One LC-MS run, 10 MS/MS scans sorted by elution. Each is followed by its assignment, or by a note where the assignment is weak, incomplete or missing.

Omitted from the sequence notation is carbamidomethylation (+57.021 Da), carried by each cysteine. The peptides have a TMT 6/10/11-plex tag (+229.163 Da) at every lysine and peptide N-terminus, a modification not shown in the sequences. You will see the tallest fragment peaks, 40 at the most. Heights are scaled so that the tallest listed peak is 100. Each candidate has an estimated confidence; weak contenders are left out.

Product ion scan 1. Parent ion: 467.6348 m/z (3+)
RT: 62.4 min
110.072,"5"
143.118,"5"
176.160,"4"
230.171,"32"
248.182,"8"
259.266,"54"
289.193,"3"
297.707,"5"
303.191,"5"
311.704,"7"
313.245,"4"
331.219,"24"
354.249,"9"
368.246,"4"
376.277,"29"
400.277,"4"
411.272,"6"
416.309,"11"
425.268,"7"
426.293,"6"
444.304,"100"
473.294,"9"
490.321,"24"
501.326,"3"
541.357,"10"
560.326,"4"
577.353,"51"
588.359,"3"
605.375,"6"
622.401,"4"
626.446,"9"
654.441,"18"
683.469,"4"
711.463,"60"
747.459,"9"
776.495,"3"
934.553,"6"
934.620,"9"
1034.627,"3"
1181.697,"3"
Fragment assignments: 376.277 [y1 +K], 490.321 [y2 +N], 577.353 [y3 +S], 747.459 [y5 +GL], 331.219 [b1 +T], 444.304 [b2 +I], 541.357 [b3 +P], 654.441 [b4 +L], 711.463 [b5 +G], 473.294 [y2-NH3], 560.326 [y3-NH3], 426.293 [b2-H2O], 416.309 [a2], 626.446 [a4], 683.469 [a5], 230.171 [intact tag]
Likeliest peptide: TIPLGLSNK (confidence 99%)
PTMs: only the fixed ones
Elemental formula: C58[13C]8H115N13[15N]2O17
Species: Bacillus subtilis
Termini: one end was not made by the enzyme

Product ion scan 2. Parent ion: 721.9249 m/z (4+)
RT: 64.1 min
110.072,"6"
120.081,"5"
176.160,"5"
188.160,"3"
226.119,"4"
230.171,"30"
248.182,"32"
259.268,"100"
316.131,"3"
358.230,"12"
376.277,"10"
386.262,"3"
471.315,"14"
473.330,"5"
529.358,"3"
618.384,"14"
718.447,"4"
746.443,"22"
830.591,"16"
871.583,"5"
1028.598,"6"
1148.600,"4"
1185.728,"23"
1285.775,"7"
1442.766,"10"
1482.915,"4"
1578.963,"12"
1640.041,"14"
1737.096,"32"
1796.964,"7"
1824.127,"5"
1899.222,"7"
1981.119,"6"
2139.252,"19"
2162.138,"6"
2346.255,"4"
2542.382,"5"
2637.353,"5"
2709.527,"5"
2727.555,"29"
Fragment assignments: 376.277 [y1 +K], 830.591 [y3 +PK], 1185.728 [y6 +PEE], 1640.041 [y8 +PK], 1737.096 [y9 +P], 1824.127 [y10 +S], 2139.252 [y12 +PW[+31.9898]], 358.230 [b1 +Q], 471.315 [b2 +L], 618.384 [b3 +F], 746.443 [b4 +Q], 1148.600 [b7 +PW[+31.9898]S], 718.447 [a4], 120.081 [F immonium], 230.171 [intact tag]
Likeliest peptide: QLFQPW[+31.9898]SPPKPEEPKK (confidence 85%)
PTMs: dioxidation on W6
Elemental formula: C124[13C]16H218N26[15N]4O34
Species: Bacillus subtilis

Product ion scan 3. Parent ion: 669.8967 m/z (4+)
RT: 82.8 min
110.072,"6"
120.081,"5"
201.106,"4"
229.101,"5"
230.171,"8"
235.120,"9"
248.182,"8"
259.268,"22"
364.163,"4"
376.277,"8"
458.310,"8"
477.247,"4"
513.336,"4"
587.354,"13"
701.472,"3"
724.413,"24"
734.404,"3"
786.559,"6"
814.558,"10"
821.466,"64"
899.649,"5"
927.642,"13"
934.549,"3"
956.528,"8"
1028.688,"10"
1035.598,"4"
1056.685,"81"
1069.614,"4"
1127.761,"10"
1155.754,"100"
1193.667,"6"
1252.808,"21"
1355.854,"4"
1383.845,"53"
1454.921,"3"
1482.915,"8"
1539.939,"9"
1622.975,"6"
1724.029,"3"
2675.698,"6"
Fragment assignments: 458.310 [y4], 587.354 [y5 +E], 724.413 [y6 +H], 821.466 [y7 +P], 934.549 [y8 +I], 1035.598 [y9 +T], 1193.667 [y11 +GT], 701.472 [b2 +KN], 814.558 [b3 +L], 927.642 [b4 +I], 1056.685 [b5 +E], 1155.754 [b6 +V], 1252.808 [b7 +P], 1383.845 [b8 +M], 1482.915 [b9 +V], 1539.939 [b10 +G], 1622.975 [b11-H2O], 1724.029 [b12-H2O], 786.559 [a3], 899.649 [a4], 1028.688 [a5], 1127.761 [a6], 1355.854 [a8], 1454.921 [a9], 201.106 [internal-PM-CO], 229.101 [internal-PM], 235.120 [internal-PH], 364.163 [internal-PHE], 477.247 [internal-IPHE], 110.072 [H immonium], 230.171 [intact tag]
Likeliest peptide: KNLIEVPMVGTTIPHEIIGR via the M+1 peak (confidence 99%)
PTMs: only the fixed ones
Elemental formula: C115[13C]8H209N29[15N]2O32S
Species: Bacillus subtilis

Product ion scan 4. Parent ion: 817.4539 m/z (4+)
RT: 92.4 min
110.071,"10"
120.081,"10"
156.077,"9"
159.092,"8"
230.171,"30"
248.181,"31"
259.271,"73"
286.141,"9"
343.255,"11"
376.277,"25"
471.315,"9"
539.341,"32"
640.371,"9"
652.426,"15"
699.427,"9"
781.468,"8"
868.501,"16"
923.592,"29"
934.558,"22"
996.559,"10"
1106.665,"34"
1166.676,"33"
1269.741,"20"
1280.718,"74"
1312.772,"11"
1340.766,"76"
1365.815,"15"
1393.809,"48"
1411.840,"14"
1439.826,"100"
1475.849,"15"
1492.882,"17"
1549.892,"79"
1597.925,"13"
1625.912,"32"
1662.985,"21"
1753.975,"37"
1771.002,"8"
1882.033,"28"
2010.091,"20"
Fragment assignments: 376.277 [y1 +K], 539.341 [y2 +Y], 652.426 [y3 +L], 781.468 [y4 +E], 868.501 [y5 +S], 996.559 [y6 +Q], 343.255 [b1 +I], 471.315 [b2 +Q], 1106.665 [b5 +YKD], 1269.741 [b6 +Y], 1340.766 [b7 +A], 1439.826 [b8 +V], 1625.912 [b9 +W], 1753.975 [b10 +Q], 1882.033 [b11 +Q], 2010.091 [b12 +Q], 1312.772 [a7], 1411.840 [a8], 1597.925 [a9], 120.081 [F immonium], 159.092 [W immonium], 230.171 [intact tag]
Likeliest peptide: IQYKDYAVWQQQFIQSELYK via the M+1 peak (confidence 99%)
PTMs: only the fixed ones
Elemental formula: C146[13C]12H236N31[15N]3O40
Species: Bacillus subtilis

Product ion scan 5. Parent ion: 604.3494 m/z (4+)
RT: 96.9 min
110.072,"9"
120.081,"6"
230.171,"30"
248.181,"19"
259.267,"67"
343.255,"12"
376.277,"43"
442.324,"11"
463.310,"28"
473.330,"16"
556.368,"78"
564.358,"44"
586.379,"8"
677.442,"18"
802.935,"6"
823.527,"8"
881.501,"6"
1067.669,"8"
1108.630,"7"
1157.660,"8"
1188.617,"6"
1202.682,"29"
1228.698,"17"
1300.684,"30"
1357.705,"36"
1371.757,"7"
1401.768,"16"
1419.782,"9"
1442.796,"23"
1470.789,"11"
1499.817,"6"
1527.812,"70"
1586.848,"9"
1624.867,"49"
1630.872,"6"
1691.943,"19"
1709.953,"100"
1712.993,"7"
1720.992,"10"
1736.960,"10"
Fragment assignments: 376.277 [y1 +K], 463.310 [y2 +S], 564.358 [y3 +T], 677.442 [y4 +L], 343.255 [b1 +I], 442.324 [b2 +V], 556.368 [b3 +N], 823.527 [b6 +PLG], 1300.684 [b10], 1357.705 [b11 +G], 1470.789 [b12 +L], 1527.812 [b13 +G], 1624.867 [b14 +P], 1630.872 [y14-H2O], 1442.796 [a12], 1499.817 [a13], 230.171 [intact tag]
Likeliest peptide: IVNPLGQPVDGLGPILTSK plus a calcium ion in place of two protons (+37.947 Da), site not determined (confidence 90%)
Species: Bacillus subtilis

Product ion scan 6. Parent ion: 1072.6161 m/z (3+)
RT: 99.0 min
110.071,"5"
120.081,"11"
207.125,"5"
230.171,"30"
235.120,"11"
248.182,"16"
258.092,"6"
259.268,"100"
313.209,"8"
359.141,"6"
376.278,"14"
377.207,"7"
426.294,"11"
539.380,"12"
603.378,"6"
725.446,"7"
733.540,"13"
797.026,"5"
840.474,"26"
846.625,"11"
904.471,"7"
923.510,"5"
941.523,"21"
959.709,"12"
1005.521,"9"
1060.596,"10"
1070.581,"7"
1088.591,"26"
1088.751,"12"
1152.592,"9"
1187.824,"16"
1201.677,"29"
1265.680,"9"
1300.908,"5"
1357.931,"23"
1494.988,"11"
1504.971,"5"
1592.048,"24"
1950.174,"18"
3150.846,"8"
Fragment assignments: 376.278 [y1 +K], 733.540 [y2 +K], 846.625 [y3 +L], 959.709 [y4 +L], 1088.751 [y5 +E], 1187.824 [y6 +V], 1300.908 [y7 +I], 1357.931 [y8 +G], 1494.988 [y9 +H], 1592.048 [y10 +P], 1950.174 [y13 +PCT], 377.207 [b1 +M[+15.9949]], 603.378 [b3 +LL], 904.471 [b6 +GED], 1005.521 [b7 +T], 1152.592 [b8 +F], 1265.680 [b9 +L], 426.294 [b2-CH4SO], 539.380 [b3-CH4SO], 725.446 [b5-CH4SO], 840.474 [b6-CH4SO], 941.523 [b7-CH4SO], 1088.591 [b8-CH4SO], 1201.677 [b9-CH4SO], 359.141 [internal-PCT], 110.071 [H immonium], 120.081 [F immonium], 230.171 [intact tag]
Likeliest peptide: M[+15.9949]LLGEDTFLPCTPHGIVELLKK via the M+1 peak (confidence 99%)
PTMs: oxidation on M1
Elemental formula: C138[13C]12H247N30[15N]3O39S2
Species: Bacillus subtilis

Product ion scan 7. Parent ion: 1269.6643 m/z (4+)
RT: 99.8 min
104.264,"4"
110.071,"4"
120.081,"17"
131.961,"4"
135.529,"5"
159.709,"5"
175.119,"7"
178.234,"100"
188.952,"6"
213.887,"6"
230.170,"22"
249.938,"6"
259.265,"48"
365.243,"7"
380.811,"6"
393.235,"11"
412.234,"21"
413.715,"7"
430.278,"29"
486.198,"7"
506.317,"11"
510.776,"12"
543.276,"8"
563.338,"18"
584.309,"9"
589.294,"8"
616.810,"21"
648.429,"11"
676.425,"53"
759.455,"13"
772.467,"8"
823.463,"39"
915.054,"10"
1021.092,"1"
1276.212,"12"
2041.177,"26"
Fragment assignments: 175.119 [y1 +R], 430.278 [y4 +AIA], 915.054 [y12²⁺], 2041.177 [y14 +PD], 1021.092 [y14²⁺], 393.235 [b1 +Y], 506.317 [b2 +I], 563.338 [b3 +G], 676.425 [b4 +I], 823.463 [b5 +M[+15.9949]], 759.455 [b5-CH4SO], 365.243 [a1], 648.429 [a4], 110.071 [H immonium], 120.081 [F immonium], 230.170 [intact tag]
Likeliest peptide: YIGIM[+15.9949]MNFFGVPSFEGIFVEGHNAEPDKAQQIKEDAIAR via the M+3 peak (confidence 50%)

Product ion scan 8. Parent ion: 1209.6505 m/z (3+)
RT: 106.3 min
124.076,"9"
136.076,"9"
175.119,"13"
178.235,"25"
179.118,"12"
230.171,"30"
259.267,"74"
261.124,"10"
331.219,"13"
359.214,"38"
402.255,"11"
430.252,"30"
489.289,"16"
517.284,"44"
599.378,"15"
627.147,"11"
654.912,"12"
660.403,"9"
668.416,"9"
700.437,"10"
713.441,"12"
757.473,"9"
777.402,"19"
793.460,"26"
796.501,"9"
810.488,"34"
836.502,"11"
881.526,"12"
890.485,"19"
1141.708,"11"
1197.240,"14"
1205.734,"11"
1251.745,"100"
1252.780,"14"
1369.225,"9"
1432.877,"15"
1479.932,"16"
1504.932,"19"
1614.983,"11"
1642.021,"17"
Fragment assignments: 175.119 [y1 +R], 810.488 [y7], 881.526 [y8 +A], 1251.745 [y12], 359.214 [b1 +E], 430.252 [b2 +A], 517.284 [b3 +S], 777.402 [b5 +PY], 890.485 [b6 +L], 793.460 [y7-NH3], 331.219 [a1], 402.255 [a2], 489.289 [a3], 261.124 [internal-PY], 136.076 [Y immonium], 230.171 [intact tag]
Likeliest peptide: EASPYLTYLGAFSFQAQRN[+0.9840]GTLVAPPLTNLR via the M+1 peak (confidence 80%); alternatively EASPYLTYLGAFSFQAQRNGTLVAPPLTNLR via the M+2 peak (confidence 10%)
A deamidated peptide is hard to tell from a heavier isotope of the unmodified one.

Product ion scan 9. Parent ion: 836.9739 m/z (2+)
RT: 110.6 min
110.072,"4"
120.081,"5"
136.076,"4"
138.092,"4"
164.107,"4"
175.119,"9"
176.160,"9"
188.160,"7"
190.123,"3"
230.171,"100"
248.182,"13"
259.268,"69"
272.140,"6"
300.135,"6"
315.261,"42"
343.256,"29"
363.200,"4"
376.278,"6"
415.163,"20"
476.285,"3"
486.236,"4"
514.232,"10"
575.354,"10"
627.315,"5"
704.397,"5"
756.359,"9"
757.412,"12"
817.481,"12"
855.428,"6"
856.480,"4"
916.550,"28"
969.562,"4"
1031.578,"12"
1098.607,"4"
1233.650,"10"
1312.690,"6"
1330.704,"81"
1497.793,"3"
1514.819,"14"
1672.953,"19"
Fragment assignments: 175.119 [y1 +R], 363.200 [y3 +ST], 476.285 [y4 +I], 575.354 [y5 +V], 704.397 [y6 +E], 817.481 [y7 +L], 916.550 [y8 +V], 1031.578 [y9 +D], 1233.650 [y10 +W[+15.9949]], 1330.704 [y11 +P], 343.256 [b1 +I], 757.412 [b4 +PW[+15.9949]D], 856.480 [b5 +V], 969.562 [b6 +L], 1098.607 [b7 +E], 1312.690 [y11-H2O], 315.261 [a1], 1672.953 [p], 272.140 [internal-PW[+15.9949]-CO], 300.135 [internal-PW[+15.9949]], 415.163 [internal-PW[+15.9949]D], 514.232 [internal-PW[+15.9949]DV], 627.315 [internal-PW[+15.9949]DVL], 756.359 [internal-PW[+15.9949]DVLE], 230.171 [intact tag]
Likeliest peptide: IPW[+15.9949]DVLEVISTR (confidence 75%)

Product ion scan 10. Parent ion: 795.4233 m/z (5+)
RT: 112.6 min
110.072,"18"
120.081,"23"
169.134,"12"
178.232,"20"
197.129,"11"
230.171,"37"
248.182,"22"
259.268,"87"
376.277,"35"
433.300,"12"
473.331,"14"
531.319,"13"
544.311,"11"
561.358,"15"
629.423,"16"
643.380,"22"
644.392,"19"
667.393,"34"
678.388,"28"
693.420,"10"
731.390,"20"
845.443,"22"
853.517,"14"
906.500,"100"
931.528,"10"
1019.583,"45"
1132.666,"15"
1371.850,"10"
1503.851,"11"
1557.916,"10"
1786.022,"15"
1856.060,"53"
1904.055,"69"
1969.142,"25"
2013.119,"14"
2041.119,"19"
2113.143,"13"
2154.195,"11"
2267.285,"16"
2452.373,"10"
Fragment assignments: 376.277 [y1 +K], 561.358 [y3 +GQ], 1503.851 [b9], 1904.055 [b13], 2041.119 [b14 +H], 2154.195 [b15 +L], 2267.285 [b16 +L], 2452.373 [b18 +AN], 644.392 [y4-CH4SO], 2013.119 [a14], 110.072 [H immonium], 120.081 [F immonium], 230.171 [intact tag]
Likeliest peptide: NEGFKELLNTLADHLLANTPADVEEAM[+15.9949]GQK via the M+1 peak (confidence 60%); alternatively NEGFKELLNTLADHLLAN[+0.9840]TPADVEEAM[+15.9949]GQK (confidence 25%)
A deamidated peptide is hard to tell from a heavier isotope of the unmodified one.
Species: Bacillus subtilis

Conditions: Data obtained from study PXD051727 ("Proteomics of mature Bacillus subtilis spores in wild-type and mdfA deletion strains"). The sample was sourced from Bacillus subtilis PY79. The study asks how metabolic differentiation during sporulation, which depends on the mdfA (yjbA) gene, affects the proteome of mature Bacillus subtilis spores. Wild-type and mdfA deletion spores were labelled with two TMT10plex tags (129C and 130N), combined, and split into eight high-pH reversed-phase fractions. Recorded for this sample: strain: PY79; material: mature spores; extract: high pH reversed-phase peptide fraction; fraction: 7. Cleaved with trypsin. Instrument | Orbitrap Fusion.